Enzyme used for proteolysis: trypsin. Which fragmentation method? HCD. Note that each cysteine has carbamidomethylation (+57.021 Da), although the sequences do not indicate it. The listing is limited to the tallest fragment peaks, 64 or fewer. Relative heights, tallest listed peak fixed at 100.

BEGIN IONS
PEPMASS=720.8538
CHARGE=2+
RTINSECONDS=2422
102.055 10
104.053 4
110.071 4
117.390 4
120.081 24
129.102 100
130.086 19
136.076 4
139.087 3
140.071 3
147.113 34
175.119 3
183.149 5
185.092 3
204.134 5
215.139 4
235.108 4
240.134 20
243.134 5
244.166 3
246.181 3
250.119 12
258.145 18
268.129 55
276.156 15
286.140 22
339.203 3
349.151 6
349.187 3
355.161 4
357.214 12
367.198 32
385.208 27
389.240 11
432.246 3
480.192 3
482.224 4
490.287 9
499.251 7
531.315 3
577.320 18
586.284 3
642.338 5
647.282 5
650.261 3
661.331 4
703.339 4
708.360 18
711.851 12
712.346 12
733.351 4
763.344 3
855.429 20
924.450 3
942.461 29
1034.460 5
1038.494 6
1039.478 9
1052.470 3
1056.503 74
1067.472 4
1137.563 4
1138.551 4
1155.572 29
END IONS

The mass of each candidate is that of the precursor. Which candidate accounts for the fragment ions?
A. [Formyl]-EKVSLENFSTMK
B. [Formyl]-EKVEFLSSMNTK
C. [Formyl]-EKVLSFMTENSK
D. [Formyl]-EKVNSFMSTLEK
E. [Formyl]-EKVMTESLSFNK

(D)

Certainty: very likely
Peak assignments: 102.055 = imm(E); 104.053 = imm(M); 120.081 = imm(F); 129.102 = y1-H2O; 130.086 = y1-NH3; 147.113 = y1; 215.139 = int. TL; 235.108 = int. SF; 243.134 = int. LE; 258.145 = a2; 268.129 = b2-H2O; 276.156 = y2; 286.140 = b2; 349.151 = int. NSF; 357.214 = a3; 367.198 = b3-H2O; 385.208 = b3; 389.240 = y3; 480.192 = int. NSFM; 482.224 = b4-NH3; 490.287 = y4; 499.251 = b4; 577.320 = y5; 586.284 = b5; 642.338 = y11(2+); 708.360 = y6; 711.851 = parent-H2O(2+); 712.346 = parent-NH3(2+); 733.351 = b6; 855.429 = y7; 924.450 = y8-H2O; 942.461 = y8; 1034.460 = b9-H2O; 1038.494 = y9-H2O; 1039.478 = y9-NH3; 1052.470 = b9; 1056.503 = y9; 1137.563 = y10-H2O; 1138.551 = y10-NH3; 1155.572 = y10